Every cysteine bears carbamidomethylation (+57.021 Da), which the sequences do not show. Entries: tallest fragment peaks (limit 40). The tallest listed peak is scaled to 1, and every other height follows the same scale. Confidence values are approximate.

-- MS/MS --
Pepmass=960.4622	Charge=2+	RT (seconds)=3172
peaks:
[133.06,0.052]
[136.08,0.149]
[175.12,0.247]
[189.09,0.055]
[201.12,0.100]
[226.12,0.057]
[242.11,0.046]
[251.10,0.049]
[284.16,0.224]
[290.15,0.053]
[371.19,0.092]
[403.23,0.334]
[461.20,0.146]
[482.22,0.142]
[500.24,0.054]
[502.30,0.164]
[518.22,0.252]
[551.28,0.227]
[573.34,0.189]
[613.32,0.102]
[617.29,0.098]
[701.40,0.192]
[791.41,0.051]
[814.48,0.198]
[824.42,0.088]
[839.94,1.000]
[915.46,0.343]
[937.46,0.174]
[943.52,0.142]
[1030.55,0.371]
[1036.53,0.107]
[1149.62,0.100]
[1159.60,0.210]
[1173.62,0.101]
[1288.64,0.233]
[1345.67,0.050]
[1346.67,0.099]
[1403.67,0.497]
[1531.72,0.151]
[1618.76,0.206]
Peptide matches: {"TSLSQDEESQ[Deamidated]LQAVLDR": "99%"}
Modified residues: deamidation on Q10 | Precursor mass error: -1.1 ppm | Explained intensity: 52% | Cleavages seen: 15 of 16 | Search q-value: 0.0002 | Protein: Sll1106 protein (sll1106, P74720) | Position in protein: 144-160 | Observed mass: 1918.910 Da | Order not fixed by the main ion series: T1-S2
Fragment assignments:
175.12: y(1)
189.09: b(2)
201.12: int(SL)
284.16: b(3)-18
290.15: y(2)
371.19: b(4)-18
403.23: y(3)
500.24: b(5)-17
502.30: y(4)
573.34: y(5)
701.40: y(6)
814.48: y(7)
943.52: y(8)
1030.55: y(9)
1159.60: y(10)
1288.64: y(11)
1403.67: y(12)
1531.72: y(13)
1618.76: y(14)

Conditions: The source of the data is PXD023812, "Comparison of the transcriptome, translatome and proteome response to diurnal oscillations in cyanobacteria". The sample under study is from Synechocystis sp. PCC 6803 substr. GT-I. Conditions of this sample: strain: PCC 6803 substrain GT-I; material: cells; medium: BG-11; setting: turbidostat photobioreactor, artificial day-night light regime, 7% CO2. The peptides come from proteins digested with trypsin. Which instrument and fragmentation? Q Exactive HF and HCD.